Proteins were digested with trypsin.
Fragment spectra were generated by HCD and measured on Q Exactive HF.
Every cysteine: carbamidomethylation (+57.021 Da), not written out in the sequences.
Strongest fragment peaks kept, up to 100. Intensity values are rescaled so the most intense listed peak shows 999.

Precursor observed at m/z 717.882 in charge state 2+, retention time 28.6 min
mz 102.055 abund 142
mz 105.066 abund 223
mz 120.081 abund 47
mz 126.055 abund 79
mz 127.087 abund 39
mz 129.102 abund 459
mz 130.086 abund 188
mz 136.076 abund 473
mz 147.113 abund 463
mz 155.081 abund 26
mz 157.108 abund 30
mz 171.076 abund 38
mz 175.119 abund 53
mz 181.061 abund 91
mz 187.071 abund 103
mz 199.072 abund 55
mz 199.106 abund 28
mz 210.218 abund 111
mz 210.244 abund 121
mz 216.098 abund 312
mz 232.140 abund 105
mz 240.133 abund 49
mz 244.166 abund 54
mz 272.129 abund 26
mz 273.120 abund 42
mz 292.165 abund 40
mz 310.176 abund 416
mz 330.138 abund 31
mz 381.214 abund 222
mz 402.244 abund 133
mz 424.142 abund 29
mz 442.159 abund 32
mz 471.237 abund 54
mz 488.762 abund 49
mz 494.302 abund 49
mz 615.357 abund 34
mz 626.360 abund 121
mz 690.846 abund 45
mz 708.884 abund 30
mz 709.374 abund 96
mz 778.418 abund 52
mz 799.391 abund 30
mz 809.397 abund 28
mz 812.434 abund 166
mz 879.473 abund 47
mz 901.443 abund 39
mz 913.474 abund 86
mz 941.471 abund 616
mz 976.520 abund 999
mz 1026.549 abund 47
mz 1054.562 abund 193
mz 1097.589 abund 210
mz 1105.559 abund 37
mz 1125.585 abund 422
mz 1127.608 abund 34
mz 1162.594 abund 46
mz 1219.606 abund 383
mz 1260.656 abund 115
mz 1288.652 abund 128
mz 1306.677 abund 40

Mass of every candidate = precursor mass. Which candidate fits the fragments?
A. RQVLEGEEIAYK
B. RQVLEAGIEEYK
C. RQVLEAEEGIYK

RQVLEGEEIAYK, listed as A. The counts of b and y ions that match are 12 for A, 6 for B and 6 for C.

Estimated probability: 99%
Fragment ions:
941.471  b8+
136.076  imm Y
147.113  y1+
129.102  y1-H2O+
1125.585  b10+
310.176  y2+
381.214  y3+
1097.589  a10+
1054.562  b9+
130.086  y1-NH3+
812.434  b7+
102.055  imm E
1288.652  b11+
626.360  b5+
1260.656  y11-H2O+
187.071  internal EG
709.374  prec-NH3++
913.474  a8+
471.237  b8++
494.302  y4+
292.165  y2-H2O+
708.884  prec-H2O++
809.397  y7+